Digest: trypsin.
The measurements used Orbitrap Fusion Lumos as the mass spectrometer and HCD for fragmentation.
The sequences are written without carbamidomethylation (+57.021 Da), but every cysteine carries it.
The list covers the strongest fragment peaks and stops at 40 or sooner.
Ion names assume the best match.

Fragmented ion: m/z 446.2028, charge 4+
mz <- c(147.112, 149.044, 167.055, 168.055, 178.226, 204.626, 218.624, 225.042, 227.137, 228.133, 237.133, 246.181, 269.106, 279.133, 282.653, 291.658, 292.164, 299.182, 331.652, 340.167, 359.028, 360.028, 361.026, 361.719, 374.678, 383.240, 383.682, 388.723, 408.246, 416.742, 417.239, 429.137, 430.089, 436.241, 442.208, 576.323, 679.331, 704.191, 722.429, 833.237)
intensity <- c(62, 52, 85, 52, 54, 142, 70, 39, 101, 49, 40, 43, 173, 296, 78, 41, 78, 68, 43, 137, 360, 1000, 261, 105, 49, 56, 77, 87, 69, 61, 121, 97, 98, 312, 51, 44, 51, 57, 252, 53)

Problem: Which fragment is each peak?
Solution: 147.11: y1+ +K, 246.18: y2+ +V, 383.24: y3+ +H, 722.43: y5+ +PK[+114.0429], 361.72: y5++, 269.11: b2+ +MH, 429.14: b3+ +C, 704.19: b5+ +CD, 833.24: b6+ +E, 417.24: y6-NH3++, 576.32: int(PK[+114.0429]HV)

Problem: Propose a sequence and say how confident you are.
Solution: MHCCDEVQPK[+114.0429]HVK
Probability: 99%

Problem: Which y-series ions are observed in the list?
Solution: y1, y2, y3 and y5.

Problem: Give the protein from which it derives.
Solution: DNA replication licensing factor MCM6 (MCM6, Q14566), residues 634 to 646.

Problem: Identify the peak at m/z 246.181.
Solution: It is y2+ at m/z 246.181: the last 2 residues (VK), charge 1+.

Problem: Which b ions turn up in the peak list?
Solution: b2, b3, b5 and b6.